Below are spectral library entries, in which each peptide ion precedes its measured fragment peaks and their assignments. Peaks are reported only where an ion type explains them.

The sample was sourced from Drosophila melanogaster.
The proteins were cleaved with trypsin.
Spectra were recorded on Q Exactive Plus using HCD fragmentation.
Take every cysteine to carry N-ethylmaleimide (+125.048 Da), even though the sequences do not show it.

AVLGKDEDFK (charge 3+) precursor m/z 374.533
84.045(2) immonium E-H2O
84.081(20) immonium K-NH3
86.097(62) immonium L/I
101.108(2) immonium K
120.081(9) immonium F
129.102(42) y1-H2O
130.086(9) y1-NH3
143.118(100) a2
147.113(26) y1
171.113(28) b2
186.124(8) GK internal
276.170(3) y2-H2O
294.181(43) y2
360.104(3) DED internal
382.677(4) y6-NH3++
391.190(7) y6++
414.235(3) LGKD internal
419.701(21) y7++
476.243(36) y8++
488.200(5) KDED internal
525.777(3) y9++
538.251(2) y4
653.278(14) y5
781.371(5) y6
838.394(20) y7
Certainty: confident

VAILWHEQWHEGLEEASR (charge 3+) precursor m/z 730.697
159.092(16) immonium W
171.113(47) b2
175.119(36) y1
185.129(12) AI internal
259.093(13) EE internal
284.197(39) b3
333.188(11) y3
462.232(11) y4
514.244(19) y9++
591.274(13) y5
636.300(30) y15+++
650.835(14) b10++
673.994(28) y16+++
697.673(27) y17+++
724.696(18) precursor-H2O+++
735.836(19) y12++
761.379(37) y7
804.364(97) y13++
890.423(43) y8
897.403(100) y14++
953.946(69) y15++
1010.487(18) y16++
1010.985(26) y16++ iso1
1027.485(20) y9
1046.006(11) y17++
1213.562(13) y10
Certainty: confident

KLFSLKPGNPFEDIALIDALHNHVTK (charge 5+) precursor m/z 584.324
201.123(8) SL internal
227.176(6) LI internal
229.119(8) DI internal
242.186(5) b2
248.161(14) y2
269.125(5) PGN internal
300.156(6) DIA internal
389.251(21) b3
413.240(7) DIAL internal
453.587(4) b12+++
460.259(11) y8++
484.782(18) b9-NH3++
489.199(9) PFED internal
493.296(25) b9++
517.773(37) y9++
541.823(10) b10++
574.315(51) y10++
589.371(9) b5
598.331(10) y5
615.357(10) b11++
630.857(59) y11++
657.863(5) y12-NH3++
666.375(60) y12++
679.876(5) b12++
680.378(6) b12++ iso1
717.465(10) b6
722.917(7) y13++
735.391(17) y6
737.391(100) b13++
780.430(12) y14++
793.932(16) b14++
794.436(18) b14++ iso1
829.449(9) b15++
844.952(10) y15++
848.476(9) y7
919.514(8) y8
985.583(7) b9
1034.536(16) y9
1147.624(8) y10
Certainty: confident